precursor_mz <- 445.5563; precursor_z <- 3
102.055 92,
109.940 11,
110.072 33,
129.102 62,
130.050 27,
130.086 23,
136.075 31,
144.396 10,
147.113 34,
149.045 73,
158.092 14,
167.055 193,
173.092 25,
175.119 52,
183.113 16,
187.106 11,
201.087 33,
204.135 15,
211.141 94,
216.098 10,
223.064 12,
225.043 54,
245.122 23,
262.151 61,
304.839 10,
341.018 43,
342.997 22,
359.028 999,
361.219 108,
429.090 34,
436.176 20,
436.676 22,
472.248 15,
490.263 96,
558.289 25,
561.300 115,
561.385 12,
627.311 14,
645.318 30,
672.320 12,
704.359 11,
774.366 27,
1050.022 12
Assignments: 102.055 is imm. E; 158.092 is y1-NH3; 175.119 is y1; 245.122 is y2-NH3; 262.151 is y2; 361.219 is y3; 472.248 is y4-H2O; 490.263 is y4; 558.289 is b5; 561.300 is y5; 627.311 is b6-H2O; 645.318 is b6; 774.366 is b7
ID: KNISDSEAEVSR
Assignment confidence: firm
Alternative assignments: nothing close
Modifications: none; Molecular formula: C53H91N17O23; Cleavages seen: 7 of 11; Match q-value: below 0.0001; From protein: Phosphoenolpyruvate-protein phosphotransferase (ptsI, P08838); Protein's organism: Bacillus subtilis; Precursor neutral mass: 1333.647 Da; Residues whose order the peaks leave open: K1-D5

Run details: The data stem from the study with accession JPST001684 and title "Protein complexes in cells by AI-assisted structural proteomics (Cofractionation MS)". Source species: Bacillus subtilis subsp. subtilis str. 168. Digestion: trypsin. Mass spectrometer: Q Exactive.